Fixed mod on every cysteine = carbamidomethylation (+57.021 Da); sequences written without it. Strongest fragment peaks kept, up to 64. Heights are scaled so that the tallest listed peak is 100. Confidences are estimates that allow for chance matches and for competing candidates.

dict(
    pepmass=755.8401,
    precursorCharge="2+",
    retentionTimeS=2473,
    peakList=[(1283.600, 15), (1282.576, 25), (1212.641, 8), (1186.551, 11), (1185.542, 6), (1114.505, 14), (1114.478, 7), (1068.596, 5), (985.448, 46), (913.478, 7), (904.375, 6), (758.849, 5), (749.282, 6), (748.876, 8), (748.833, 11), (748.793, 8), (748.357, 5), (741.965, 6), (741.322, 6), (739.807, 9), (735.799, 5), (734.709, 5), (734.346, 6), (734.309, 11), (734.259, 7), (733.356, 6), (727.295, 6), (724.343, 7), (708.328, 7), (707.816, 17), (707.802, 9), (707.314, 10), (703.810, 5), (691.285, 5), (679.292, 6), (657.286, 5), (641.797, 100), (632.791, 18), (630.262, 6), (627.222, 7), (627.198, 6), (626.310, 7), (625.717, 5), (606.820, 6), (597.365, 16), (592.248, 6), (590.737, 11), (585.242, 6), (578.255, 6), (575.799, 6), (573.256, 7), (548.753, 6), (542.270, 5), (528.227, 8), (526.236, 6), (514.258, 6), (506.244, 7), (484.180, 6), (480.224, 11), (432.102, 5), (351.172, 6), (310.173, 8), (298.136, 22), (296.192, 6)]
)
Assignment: PMPAEPFDNTTYK
Reliability: 0.99
Molecular formula: C68H99N15O22S | Error: -10.1 ppm | Bonds covered: 8 of 12 | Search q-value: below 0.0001 | Measured neutral mass: 1509.666 Da
Fragment annotation: 310.173 = y2 | 626.310 = y5 | 741.322 = y6 | 985.448 = y8 | 1114.505 = y9 | 1185.542 = y10 | 1282.576 = y11 | 641.797 = y11++ | 707.314 = y12++ | 526.236 = b5 | 548.753 = y9-H2O++ | 632.791 = y11-H2O++ | 298.136 = internal PAE | 657.286 = internal PAEPFD | 707.816 = y12++ M+1

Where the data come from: Conditions of this sample: organism: Macaca fascicularis; material: sperm. The protease here was trypsin. Instrument: timsTOF Pro.